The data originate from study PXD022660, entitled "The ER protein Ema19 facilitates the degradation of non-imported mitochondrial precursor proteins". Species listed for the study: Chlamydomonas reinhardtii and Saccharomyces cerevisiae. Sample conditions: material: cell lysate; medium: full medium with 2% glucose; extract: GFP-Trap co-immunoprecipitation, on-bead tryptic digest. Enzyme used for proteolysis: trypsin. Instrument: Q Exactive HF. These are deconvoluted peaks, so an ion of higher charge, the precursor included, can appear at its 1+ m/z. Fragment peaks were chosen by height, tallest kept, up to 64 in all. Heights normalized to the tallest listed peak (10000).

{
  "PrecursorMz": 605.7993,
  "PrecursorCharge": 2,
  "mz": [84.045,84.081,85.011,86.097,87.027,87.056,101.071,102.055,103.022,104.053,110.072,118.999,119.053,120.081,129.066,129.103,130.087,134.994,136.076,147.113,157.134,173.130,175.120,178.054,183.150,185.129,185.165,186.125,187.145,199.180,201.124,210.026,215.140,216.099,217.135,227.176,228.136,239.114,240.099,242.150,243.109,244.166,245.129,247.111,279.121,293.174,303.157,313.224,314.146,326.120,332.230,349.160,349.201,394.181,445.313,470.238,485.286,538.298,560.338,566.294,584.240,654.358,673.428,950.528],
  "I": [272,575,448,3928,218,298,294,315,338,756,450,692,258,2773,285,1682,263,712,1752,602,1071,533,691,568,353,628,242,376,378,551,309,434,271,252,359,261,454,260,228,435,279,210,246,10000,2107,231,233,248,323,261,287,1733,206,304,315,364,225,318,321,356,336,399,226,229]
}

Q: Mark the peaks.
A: 247.111 (y2 +PM); 394.181 (y3 +F); 185.129 (b2 +AI); 242.150 (b3 +G); 654.358 (b7); 566.294 (b6-NH3); 157.134 (a2); 217.135 (FP-CO internal); 228.136 (VQ internal); 243.109 (QN internal); 245.129 (FP internal); 314.146 (QNA internal); 84.045 (immonium Q-NH3); 86.097 (immonium L/I); 87.056 (immonium N); 101.071 (immonium Q); 104.053 (immonium M); 120.081 (immonium F); 136.076 (immonium Y)

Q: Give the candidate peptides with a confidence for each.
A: AIGVQNAYFPM (confident)

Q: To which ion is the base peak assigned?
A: The ion y2 accounts for m/z 247.111: the last 2 residues (PM), charge 1+.

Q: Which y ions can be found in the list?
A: y2 and y3.